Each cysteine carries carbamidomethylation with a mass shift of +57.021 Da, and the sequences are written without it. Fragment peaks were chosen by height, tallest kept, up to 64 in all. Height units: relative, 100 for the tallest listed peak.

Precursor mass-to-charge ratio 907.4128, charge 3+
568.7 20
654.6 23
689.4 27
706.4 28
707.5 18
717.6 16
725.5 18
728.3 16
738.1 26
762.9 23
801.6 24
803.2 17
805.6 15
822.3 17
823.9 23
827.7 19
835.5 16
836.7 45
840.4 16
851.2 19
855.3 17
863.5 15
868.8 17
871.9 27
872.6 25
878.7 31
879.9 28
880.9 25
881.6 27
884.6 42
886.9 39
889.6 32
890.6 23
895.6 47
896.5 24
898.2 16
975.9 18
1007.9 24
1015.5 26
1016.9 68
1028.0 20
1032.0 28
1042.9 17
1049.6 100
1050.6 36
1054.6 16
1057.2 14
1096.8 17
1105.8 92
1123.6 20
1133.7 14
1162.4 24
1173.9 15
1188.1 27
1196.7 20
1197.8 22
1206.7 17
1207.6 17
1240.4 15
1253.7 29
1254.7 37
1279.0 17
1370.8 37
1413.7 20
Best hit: ATIANM(+15.99)APEYGATCGFFPVDDESLK (confidence 0.90)
Elemental formula: C119H178N28O41S2
Matched intensity: 29%
Organism: Staphylococcus aureus
Measured neutral mass: 2719.217 Da
Fragment assignments: y6+ (706.4) | y7+ +V (805.6) | y9+ +FP (1049.6) | y10+ +F (1196.7) | y11+ +G (1253.7) | y12+ +C (1413.7) | y15++ +GAT (822.3) | y18++ +PEY (1016.9) | b7+ (689.4) | b12+ (1206.7) | b13++ +T (654.6) | b15++ +CG (762.9) | b16++ +F (836.7) | b14-H2O++ (725.5) | y9+ iso1 (1050.6)

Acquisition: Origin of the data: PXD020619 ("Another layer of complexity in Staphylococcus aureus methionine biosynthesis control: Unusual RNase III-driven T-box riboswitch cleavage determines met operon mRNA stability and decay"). The sample material stems from Staphylococcus aureus subsp. aureus str. Newman. Sample conditions: strain: Newman; material: cells; medium: chemically defined medium without methionine; treatment: methionine addition after methionine deprivation; dose: 10 mM methionine; time: 60 min after methionine addition; method: Orbitrap Elite, label-free. Protein digestion was performed with trypsin. Ion dissociation was performed by CID. MS2 resolution: low (0.5 m/z tolerance).